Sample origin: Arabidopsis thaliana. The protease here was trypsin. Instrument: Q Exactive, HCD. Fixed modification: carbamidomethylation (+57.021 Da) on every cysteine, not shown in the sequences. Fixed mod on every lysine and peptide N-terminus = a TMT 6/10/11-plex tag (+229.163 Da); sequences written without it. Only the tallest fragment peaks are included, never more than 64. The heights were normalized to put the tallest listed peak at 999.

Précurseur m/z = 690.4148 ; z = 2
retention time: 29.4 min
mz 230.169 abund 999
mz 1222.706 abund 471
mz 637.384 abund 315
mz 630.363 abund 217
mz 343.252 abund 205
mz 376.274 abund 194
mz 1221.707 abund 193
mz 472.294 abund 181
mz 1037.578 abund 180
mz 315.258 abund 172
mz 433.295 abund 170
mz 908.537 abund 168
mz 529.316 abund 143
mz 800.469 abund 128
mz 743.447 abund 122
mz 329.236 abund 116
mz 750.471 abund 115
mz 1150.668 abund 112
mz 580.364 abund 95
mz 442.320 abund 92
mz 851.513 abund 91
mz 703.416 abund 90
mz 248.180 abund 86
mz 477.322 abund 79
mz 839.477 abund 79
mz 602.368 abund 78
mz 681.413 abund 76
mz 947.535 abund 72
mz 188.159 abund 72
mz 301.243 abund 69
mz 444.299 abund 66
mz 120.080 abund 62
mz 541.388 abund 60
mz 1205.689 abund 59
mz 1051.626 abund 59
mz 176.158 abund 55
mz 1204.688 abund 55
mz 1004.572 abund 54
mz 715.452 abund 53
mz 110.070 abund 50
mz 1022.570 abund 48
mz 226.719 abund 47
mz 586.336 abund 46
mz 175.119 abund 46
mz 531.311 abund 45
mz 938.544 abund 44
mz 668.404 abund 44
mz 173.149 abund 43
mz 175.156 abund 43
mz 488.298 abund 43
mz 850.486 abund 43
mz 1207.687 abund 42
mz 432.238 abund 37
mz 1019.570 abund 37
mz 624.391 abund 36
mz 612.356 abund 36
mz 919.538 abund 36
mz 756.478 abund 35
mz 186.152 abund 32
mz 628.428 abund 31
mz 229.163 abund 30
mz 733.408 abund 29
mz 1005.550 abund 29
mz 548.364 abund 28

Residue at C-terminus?
Lysine, written K.

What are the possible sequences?
LADFGVATK
How sure: 95%

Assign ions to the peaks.
120.080: immonium F
230.169: cleaved tag
315.258: a1
343.252: b1
376.274: y1
477.322: y2
529.316: b3
548.364: y3
681.413: precursor-H2O++
733.408: b5
851.513: y6
1019.570: y8-H2O
1037.578: y8
Another precursor seems to contribute: LEGTIGFGK [z=2] - y2 433.295, b2 472.294, y3 580.364, b4 630.363, y4 637.384, b5 743.447, y5 750.471, b6 800.469, y7 908.537, b7 947.535